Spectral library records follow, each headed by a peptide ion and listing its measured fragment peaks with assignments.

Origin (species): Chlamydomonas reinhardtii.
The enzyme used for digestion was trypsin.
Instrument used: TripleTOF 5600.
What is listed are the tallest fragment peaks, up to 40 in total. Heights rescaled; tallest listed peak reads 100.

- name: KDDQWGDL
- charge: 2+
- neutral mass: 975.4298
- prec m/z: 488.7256
Peak m/z | Relative intensity (%) | Ion
:--- | :--- | :---
132.099 | 33 | y1
166.084 | 16 | 
173.057 | 16 | 
244.126 | 16 | b2
304.148 | 16 | y3
349.742 | 16 | 
359.151 | 16 | b3
425.171 | 16 | 
439.238 | 16 | 
470.191 | 16 | b4-17
583.247 | 16 | 
673.290 | 33 | b5
730.309 | 16 | b6
730.340 | 16 | 
845.306 | 16 | 
845.324 | 33 | 
845.333 | 33 | 
845.341 | 33 | b7
845.350 | 100 | 
845.370 | 33 | 
$$$$
Reliability: 99%